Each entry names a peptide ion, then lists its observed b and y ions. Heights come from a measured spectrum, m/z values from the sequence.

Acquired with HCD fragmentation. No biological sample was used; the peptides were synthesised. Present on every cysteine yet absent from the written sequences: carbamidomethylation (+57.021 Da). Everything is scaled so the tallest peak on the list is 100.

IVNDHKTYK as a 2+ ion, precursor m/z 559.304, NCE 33
147.113 53 y_1 | 213.160 40 b_2 | 310.176 12 y_2 | 338.692 8 y_5++ | 411.224 19 y_3 | 442.230 7 b_4 | 453.227 36 y_7++ | 502.762 48 y_8++
539.319 17 y_4 | 676.378 39 y_5 | 707.383 8 b_6 | 791.405 20 y_6 | 808.431 6 b_7 | 905.448 100 y_7 | 971.495 8 b_8 | 1004.516 21 y_8

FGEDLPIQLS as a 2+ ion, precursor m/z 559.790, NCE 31
106.050 26 y_1 | 205.097 19 b_2 | 219.134 100 y_2 | 334.140 21 b_3 | 347.193 27 y_3 | 449.167 52 b_4 | 557.329 84 y_5 | 562.251 76 b_5
659.304 87 b_6 | 772.388 45 b_7 | 900.446 68 b_8

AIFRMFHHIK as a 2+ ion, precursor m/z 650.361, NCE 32
147.113 14 y_1 | 185.128 3 b_2 | 260.197 16 y_2 | 397.256 15 y_3 | 452.237 7 b_7++ | 488.298 4 b_4 | 520.766 60 b_8++ | 534.315 3 y_4
558.300 2 y_8++ | 577.308 16 b_9++ | 614.842 1 y_9++ | 619.338 2 b_5 | 766.407 8 b_6 | 812.424 3 y_6 | 903.466 100 b_7 | 1040.525 18 b_8
1115.593 3 y_8 | 1153.609 1 b_9

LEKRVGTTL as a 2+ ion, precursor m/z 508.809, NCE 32
132.102 20 y_1 | 233.150 34 y_2 | 243.134 31 b_2 | 334.197 2 y_3 | 342.214 1 b_6++ | 387.745 37 y_7++ | 391.219 1 y_4 | 392.737 6 b_7++
443.261 33 b_8++ | 452.267 57 y_8++ | 490.287 2 y_5 | 527.330 12 b_4 | 626.398 9 b_5 | 646.388 26 y_6 | 683.420 12 b_6 | 774.483 100 y_7
784.468 16 b_7 | 885.515 15 b_8 | 903.526 55 y_8

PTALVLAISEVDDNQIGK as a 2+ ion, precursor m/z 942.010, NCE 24
147.113 3 y_1 | 199.108 6 b_2 | 204.134 24 y_2 | 270.145 17 b_3 | 317.218 12 y_3 | 383.229 54 b_4 | 445.277 4 y_4 | 482.297 68 b_5
559.320 12 y_5 | 595.381 56 b_6 | 666.419 81 b_7 | 674.347 8 y_6 | 779.503 45 b_8 | 789.374 20 y_7 | 866.535 16 b_9 | 888.442 24 y_8
995.577 5 b_10 | 1017.485 30 y_9 | 1094.646 9 b_11 | 1104.517 100 y_10 | 1217.601 63 y_11 | 1288.638 66 y_12 | 1401.722 68 y_13 | 1500.790 18 y_14
1566.801 7 b_15 | 1679.885 5 b_16

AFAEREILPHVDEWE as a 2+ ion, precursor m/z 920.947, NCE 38
148.060 3 y_1 | 219.113 9 b_2 | 290.150 3 b_3 | 334.140 7 y_2 | 409.214 3 b_7++ | 419.193 1 b_4 | 465.756 6 b_8++ | 514.282 9 b_9++
575.294 8 b_5 | 582.812 17 b_10++ | 632.346 4 b_11++ | 689.859 22 b_12++ | 704.336 17 b_6 | 754.381 5 b_13++ | 814.337 2 y_6 | 817.420 34 b_7
911.389 5 y_7 | 930.504 100 b_8 | 1027.557 6 b_9 | 1164.616 9 b_10 | 1378.711 2 b_12

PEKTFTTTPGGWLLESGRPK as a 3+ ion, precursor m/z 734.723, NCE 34
147.113 34 y_1 | 227.103 40 b_2 | 244.166 23 y_2 | 355.198 18 b_3 | 456.245 9 b_4 | 457.288 9 y_4 | 543.309 12 y_9++ | 544.320 57 y_5
648.857 37 y_12++ | 652.320 7 b_12++ | 673.363 69 y_6 | 786.447 100 y_7 | 800.428 11 y_15++ | 899.531 41 y_8 | 906.457 15 b_8 | 1117.552 10 b_11
1199.653 8 y_11 | 1296.706 32 y_12

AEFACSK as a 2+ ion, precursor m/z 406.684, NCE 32
147.113 14 y_1 | 201.087 55 b_2 | 233.110 1 y_4++ | 234.145 40 y_2 | 306.644 3 y_5++ | 348.155 4 b_3 | 394.175 75 y_3 | 465.213 73 y_4
612.281 100 y_5 | 741.324 10 y_6

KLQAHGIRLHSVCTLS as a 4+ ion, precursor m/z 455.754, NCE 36
106.050 100 y_1 | 110.071 22 imm(H) | 219.134 9 y_2 | 242.186 4 b_2 | 289.674 4 b_5++ | 318.185 1 b_6++ | 370.245 3 b_3 | 385.568 18 b_10+++
414.579 90 b_11+++ | 441.282 4 b_4 | 447.602 48 b_12+++ | 452.777 3 b_8++ | 500.945 26 b_13+++ | 509.319 2 b_9++ | 534.628 1 b_14+++ | 577.849 34 b_10++
578.341 26 b_5 | 621.365 78 b_11++ | 635.362 3 b_6 | 670.899 63 b_12++ | 748.446 2 b_7 | 750.914 18 b_13++ | 801.438 7 b_14++

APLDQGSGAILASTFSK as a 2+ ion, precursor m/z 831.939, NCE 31
147.113 32 y_1 | 169.097 100 b_2 | 234.145 51 y_2 | 282.181 49 b_3 | 381.213 37 y_3 | 397.208 80 b_4 | 482.261 29 y_4 | 525.267 40 b_5
569.293 65 y_5 | 582.288 18 b_6 | 640.330 61 y_6 | 669.320 11 b_7 | 726.342 15 b_8 | 753.414 69 y_7 | 796.420 86 y_16++ | 866.498 32 y_8
910.463 24 b_10 | 937.535 20 y_9 | 994.557 43 y_10 | 1023.547 20 b_11 | 1081.589 31 y_11 | 1094.584 10 b_12 | 1138.610 82 y_12 | 1266.669 28 y_13
1381.696 52 y_14 | 1494.780 22 y_15

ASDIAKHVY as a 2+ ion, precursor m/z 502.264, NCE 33
159.076 48 b_2 | 182.081 50 y_1 | 274.103 75 b_3 | 281.150 36 y_2 | 362.193 31 b_7++ | 365.716 23 y_6++ | 387.187 16 b_4 | 411.727 15 b_8++
418.208 79 y_3 | 423.229 30 y_7++ | 458.225 17 b_5 | 466.745 70 y_8++ | 546.303 34 y_4 | 586.320 10 b_6 | 617.341 100 y_5 | 723.378 33 b_7
730.425 33 y_6 | 822.447 14 b_8 | 845.452 44 y_7 | 932.484 14 y_8

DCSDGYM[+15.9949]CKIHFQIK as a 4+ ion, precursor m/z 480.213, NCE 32
147.113 87 y_1 | 260.197 59 y_2 | 268.166 9 y_4++ | 276.065 74 b_2 | 336.695 28 y_5++ | 358.536 5 y_8+++ | 363.097 4 b_3 | 388.255 18 y_3
393.237 8 y_6++ | 407.547 14 y_9+++ | 457.285 12 y_7++ | 461.902 29 y_10+++ | 480.909 100 y_11+++ | 519.251 49 y_12+++ | 535.145 8 b_5 | 535.324 78 y_4
537.300 62 y_8++ | 548.262 36 y_13+++ | 610.818 97 y_9++ | 672.383 70 y_5 | 692.349 25 y_10++ | 720.860 81 y_11++ | 778.373 25 y_12++ | 785.467 35 y_6
913.562 12 y_7 | 1073.592 9 y_8

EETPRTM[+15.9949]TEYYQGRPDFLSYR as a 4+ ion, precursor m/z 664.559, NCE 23
175.119 2 y_1 | 259.092 8 b_2 | 357.674 2 b_6++ | 360.140 2 b_3 | 425.214 3 y_3 | 467.902 10 y_11+++ | 522.256 11 y_12+++ | 555.788 26 y_9++
598.953 2 y_14+++ | 613.294 2 b_5 | 619.817 46 y_10++ | 681.647 2 y_16+++ | 685.367 3 y_5 | 701.349 84 y_11++ | 733.681 9 y_17+++ | 766.032 77 y_18+++
782.881 100 y_12++ | 799.715 56 y_19+++ | 800.394 24 y_6 | 842.729 2 y_20+++ | 847.402 19 y_13++ | 897.446 3 y_7 | 897.926 14 y_14++